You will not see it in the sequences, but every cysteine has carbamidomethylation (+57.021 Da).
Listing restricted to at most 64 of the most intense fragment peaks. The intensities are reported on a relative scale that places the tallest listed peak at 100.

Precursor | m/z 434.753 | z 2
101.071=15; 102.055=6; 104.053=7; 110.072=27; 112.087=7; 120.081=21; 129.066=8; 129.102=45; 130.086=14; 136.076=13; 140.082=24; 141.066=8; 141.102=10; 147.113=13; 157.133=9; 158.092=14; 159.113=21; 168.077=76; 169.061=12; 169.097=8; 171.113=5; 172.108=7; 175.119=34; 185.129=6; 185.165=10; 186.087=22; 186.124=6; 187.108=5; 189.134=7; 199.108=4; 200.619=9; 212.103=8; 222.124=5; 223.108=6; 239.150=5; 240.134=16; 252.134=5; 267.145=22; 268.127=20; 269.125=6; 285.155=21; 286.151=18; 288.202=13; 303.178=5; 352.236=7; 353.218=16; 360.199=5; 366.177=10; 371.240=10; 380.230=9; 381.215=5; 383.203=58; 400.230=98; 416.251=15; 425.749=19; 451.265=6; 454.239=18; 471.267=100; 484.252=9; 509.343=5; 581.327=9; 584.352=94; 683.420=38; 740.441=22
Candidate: QGGQLPLR
Estimated probability: 98%
PTMs: none; Formula: C37H65N13O11; Matched intensity: 24%; Source protein: IdgA domain-containing protein (NCU03020, Q7SGZ6); Protein positions: 587-594; Taxon: Neurospora crassa; Neutral mass: 867.491 Da; Residues the ladder does not order: G3-L5
Assignments: 101.071 = a1, 112.087 = R-NH3 immonium, 158.092 = a2, 168.077 = b2-H2O, 169.061 = b2-NH3, 175.119 = y1, 186.087 = b2, 288.202 = y2, 425.749 = precursor-H2O 2+, 484.252 = b5, 683.420 = y6, 740.441 = y7

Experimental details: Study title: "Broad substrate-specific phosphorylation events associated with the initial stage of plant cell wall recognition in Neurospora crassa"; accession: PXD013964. The sample derives from Neurospora crassa. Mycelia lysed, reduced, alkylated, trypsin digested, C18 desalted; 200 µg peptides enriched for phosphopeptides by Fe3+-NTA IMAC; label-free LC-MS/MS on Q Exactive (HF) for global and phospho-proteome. The sample: strain: FGSC 2489; genotype: wild type; medium: Vogel's salts, pre-grown on 2% sucrose; treatment: glucomannodextrins; dose: 2 mM; time: 2 minute. Peptides were produced with trypsin as the protease.